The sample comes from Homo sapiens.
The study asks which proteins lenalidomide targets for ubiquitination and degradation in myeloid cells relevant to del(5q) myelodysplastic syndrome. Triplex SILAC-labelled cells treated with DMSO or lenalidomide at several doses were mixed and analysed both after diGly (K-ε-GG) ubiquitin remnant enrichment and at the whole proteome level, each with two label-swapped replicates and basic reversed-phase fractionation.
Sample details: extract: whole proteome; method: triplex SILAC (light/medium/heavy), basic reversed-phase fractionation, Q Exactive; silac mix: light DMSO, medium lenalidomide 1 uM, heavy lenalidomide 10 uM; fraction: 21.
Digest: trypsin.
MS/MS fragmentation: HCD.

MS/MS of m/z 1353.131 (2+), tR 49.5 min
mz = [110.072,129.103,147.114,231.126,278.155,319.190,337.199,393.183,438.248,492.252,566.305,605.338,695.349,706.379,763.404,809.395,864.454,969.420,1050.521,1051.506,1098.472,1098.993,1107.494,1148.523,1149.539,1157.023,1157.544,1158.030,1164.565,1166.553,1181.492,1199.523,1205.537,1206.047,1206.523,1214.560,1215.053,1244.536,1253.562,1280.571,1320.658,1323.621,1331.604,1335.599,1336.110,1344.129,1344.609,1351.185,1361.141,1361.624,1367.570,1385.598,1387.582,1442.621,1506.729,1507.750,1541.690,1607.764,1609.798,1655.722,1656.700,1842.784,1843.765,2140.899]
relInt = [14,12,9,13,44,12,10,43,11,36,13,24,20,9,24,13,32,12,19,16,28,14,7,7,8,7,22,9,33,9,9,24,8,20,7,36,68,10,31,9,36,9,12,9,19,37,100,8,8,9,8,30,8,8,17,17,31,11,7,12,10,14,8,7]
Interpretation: AKHTQENC[Carbamidomethyl]ETWGVNGETGTLVDMK (0.99)
Mods: carbamidomethylation on C8 | Chemical formula: C112H177N33O41S2 | Matched intensity: 80% | Bonds covered: 21 of 23 | Neutral mass: 2704.247 Da | Stretches of unproven order: A1-K2, G15-E16
Fragment ions: 147.114 y1; 278.155 y2; 393.183 y3; 492.252 y4; 605.338 y5; 706.379 y6; 763.404 y7; 864.454 y8; 1050.521 y10; 1164.565 y11; 1320.658 y13; 1506.729 y14; 1607.764 y15; 1253.562 y22(2+); 337.199 b3; 438.248 b4; 566.305 b5; 695.349 b6; 809.395 b7; 969.420 b8; 1098.472 b9; 1199.523 b10; 1385.598 b11; 1442.621 b12; 1541.690 b13; 1655.722 b14; 1107.494 b20(2+); 1157.023 b21(2+); 1214.560 b22(2+); 129.103 y1-H2O; 1244.536 y22-H2O(2+); 319.190 b3-H2O; 1181.492 b10-H2O; 1367.570 b11-H2O; 1098.993 b20-NH3(2+); 1148.523 b21-NH3(2+); 1205.537 b22-H2O(2+); 1206.047 b22-NH3(2+); 1344.129 precursor-H2O(2+); 1344.609 precursor-NH3(2+); 110.072 immonium H; 1215.053 b22(2+) isotope